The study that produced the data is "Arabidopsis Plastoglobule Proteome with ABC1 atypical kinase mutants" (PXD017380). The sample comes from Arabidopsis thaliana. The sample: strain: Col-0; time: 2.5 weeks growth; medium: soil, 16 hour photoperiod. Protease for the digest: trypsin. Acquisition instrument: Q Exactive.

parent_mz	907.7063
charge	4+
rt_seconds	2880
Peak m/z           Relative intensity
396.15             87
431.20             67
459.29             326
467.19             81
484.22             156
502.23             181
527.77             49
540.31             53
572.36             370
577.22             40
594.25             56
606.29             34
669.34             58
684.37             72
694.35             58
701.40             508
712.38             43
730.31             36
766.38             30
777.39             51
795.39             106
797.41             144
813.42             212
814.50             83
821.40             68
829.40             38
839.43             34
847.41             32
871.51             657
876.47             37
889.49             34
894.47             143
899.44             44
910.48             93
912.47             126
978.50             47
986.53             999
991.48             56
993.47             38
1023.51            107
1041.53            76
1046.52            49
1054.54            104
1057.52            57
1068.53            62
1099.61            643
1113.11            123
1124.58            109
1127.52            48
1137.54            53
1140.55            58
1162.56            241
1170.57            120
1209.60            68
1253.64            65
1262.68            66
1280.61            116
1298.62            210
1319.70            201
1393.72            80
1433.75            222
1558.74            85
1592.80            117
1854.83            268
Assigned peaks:
y5	572.36
y6	701.40
y7	814.50
y8	871.51
y9	986.53
y10	1099.61
y11	1262.68
y12	1319.70
y13	1433.75
b4	431.20
b5	502.23
b7	712.38
b8	813.42
b9	912.47
b10	1041.53
b11	1170.57
b12	1298.62
b14	1558.74
y6-NH3	684.37
b5-H2O	484.22
b7-H2O	694.35
b8-H2O	795.39
b9-H2O	894.47
b10-H2O	1023.51
b12-H2O	1280.61
b13-H2O	1393.72
int(PLTVE)	540.31
Suggested sequence: QSQSAPLTVEEQIM(+15.99)TIYTGTNGYLDGLEIGQVR [very high, 98%]
Error: +5.1 ppm | Species: Arabidopsis thaliana | Residues the ladder does not order: Q1-S4, P6-L7, I13-M14, T15-T20, I29-R33